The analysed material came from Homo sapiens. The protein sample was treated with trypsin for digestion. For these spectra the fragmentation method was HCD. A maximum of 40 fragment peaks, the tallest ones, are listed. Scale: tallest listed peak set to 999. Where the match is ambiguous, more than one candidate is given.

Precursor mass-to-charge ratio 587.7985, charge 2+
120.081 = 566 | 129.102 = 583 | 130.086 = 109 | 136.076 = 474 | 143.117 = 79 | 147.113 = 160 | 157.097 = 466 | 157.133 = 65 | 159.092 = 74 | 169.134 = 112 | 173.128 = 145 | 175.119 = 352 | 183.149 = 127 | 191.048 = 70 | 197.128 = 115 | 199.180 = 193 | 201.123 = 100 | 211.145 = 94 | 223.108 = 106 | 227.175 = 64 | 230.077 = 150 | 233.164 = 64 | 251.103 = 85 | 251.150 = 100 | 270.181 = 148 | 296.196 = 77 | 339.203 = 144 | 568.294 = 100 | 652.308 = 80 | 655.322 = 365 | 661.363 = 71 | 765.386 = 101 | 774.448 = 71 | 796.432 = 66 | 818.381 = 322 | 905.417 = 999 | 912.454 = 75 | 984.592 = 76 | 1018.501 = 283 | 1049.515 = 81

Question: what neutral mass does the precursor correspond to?
1173.582 Da. Working: subtract the proton mass 1.00728 from the m/z, then multiply by 2.

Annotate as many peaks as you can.
- 175.12: y1 +R
- 568.29: y4 +YMV
- 655.32: y5 +S
- 818.38: y6 +Y
- 905.42: y7 +S
- 1018.50: y8 +I
- 157.10: b1 +(carb)-L
- 270.18: b2 +I
- 339.20: b3-H2O
- 129.10: a1
- 173.13: internal IS-CO
- 201.12: internal IS
- 223.11: internal SY-CO
- 251.10: internal SY
- 136.08: Imm-Y

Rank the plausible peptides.
(carb)-LISYSYMVR [99%]

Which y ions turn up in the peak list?
y1, y4, y5, y6, y7 and y8.